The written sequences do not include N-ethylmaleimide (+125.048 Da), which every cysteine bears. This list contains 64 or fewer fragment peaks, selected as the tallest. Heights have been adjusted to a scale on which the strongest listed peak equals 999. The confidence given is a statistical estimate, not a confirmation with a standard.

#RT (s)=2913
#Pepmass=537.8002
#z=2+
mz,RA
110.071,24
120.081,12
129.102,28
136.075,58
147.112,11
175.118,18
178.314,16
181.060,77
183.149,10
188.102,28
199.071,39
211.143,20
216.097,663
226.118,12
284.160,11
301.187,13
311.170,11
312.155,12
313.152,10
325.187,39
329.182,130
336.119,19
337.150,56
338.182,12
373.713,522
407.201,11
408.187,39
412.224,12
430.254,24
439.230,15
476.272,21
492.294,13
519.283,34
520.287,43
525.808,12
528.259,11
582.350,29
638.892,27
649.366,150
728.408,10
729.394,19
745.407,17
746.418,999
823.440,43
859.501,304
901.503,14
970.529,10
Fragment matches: 746.42 y6, 216.10 b2, 373.71 y6^2, 859.50 y7, 649.37 y5, 329.18 b3, 136.08 imm(Y), 199.07 b2-NH3, 325.19 y5^2, 188.10 a2, 430.25 y7^2, 211.14 internal LP, 729.39 y6-NH3, 175.12 y1, 439.23 y3, 301.19 a3, 338.18 y2, 312.16 b3-NH3, 311.17 b3-H2O, 970.53 y8-NH3, 183.15 internal LP-CO, 728.41 y6-H2O
Peptide matches:
* SQLPPLTYR (prob. 99%)
Modified residues: none
Explained intensity: 84%
Cleavages seen: 6 of 8
Measured neutral mass: 1073.586 Da
Residues whose order the peaks leave open: S1-Q2, P5-L6

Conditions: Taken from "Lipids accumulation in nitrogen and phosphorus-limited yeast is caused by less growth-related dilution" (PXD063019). Species listed for the study: Yarrowia lipolytica and Rhodotorula toruloides. Experimental condition: strain: IFO0880; material: cells; method: label-free data-dependent acquisition, Orbitrap Fusion Lumos. Protease: trypsin. Fragmentation: HCD.